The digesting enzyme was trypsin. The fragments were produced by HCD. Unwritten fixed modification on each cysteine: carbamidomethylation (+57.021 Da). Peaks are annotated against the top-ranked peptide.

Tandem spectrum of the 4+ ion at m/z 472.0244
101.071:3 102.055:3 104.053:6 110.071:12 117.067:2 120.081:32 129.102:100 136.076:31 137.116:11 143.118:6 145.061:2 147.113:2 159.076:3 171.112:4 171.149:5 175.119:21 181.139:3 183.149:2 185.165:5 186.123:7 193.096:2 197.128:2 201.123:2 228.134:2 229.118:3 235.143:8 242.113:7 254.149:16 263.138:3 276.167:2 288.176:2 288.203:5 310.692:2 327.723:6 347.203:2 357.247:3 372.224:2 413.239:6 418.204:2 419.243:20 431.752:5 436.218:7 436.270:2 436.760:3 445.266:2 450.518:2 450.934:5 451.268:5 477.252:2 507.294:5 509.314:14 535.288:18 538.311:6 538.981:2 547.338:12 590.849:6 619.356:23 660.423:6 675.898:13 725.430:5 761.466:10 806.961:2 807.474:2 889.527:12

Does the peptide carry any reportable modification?
Negative.

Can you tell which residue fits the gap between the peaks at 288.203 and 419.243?
Gap: 131.040 | Match: methionine (M) | Residue mass: 131.040

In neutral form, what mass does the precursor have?
A neutral mass of 1884.068 Da follows from (m/z − 1.00728) × 4.

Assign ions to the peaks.
y1+ +R at 175.12, y2+ +I at 288.20, y3+ +M at 419.24, y4+ +K at 547.34, y5+ +L at 660.42, y6+ +T at 761.47, y7+ +Q at 889.53, y7++ at 445.27, y8++ +K at 509.31, y9++ +Y at 590.85, y10++ +G at 619.36, y10+++ at 413.24, y11++ +L at 675.90, y11+++ at 450.93, y12++ +V at 725.43, y13++ +Y at 806.96, y13+++ at 538.31, b2+ +SG at 145.06, b4+ +KY at 436.22, b5+ +V at 535.29, y7-H2O++ at 436.27, y7-NH3++ at 436.76, b4-H2O+ at 418.20, a2+ at 117.07, a5+ at 507.29, internal LG-CO at 143.12, internal LG at 171.11, internal GK at 186.12, internal YV-CO at 235.14, internal YV at 263.14, Q immonium at 101.07, M immonium at 104.05, Y immonium at 136.08, y11+++ 13C at 451.27

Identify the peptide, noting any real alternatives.
  SGKYVLGYKQTLKMIR, almost certain

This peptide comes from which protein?
Large ribosomal subunit protein eL30 (RPL30, P62888), residues 24 to 39.

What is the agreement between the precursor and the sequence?
Referenced to the computed m/z of 472.0237, the error is +1.6 ppm.

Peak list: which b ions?
b2, b4 and b5.

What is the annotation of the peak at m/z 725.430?
The m/z 725.430 peak is y12++, meaning the last 12 residues (VLGYKQTLKMIR), charge 2+.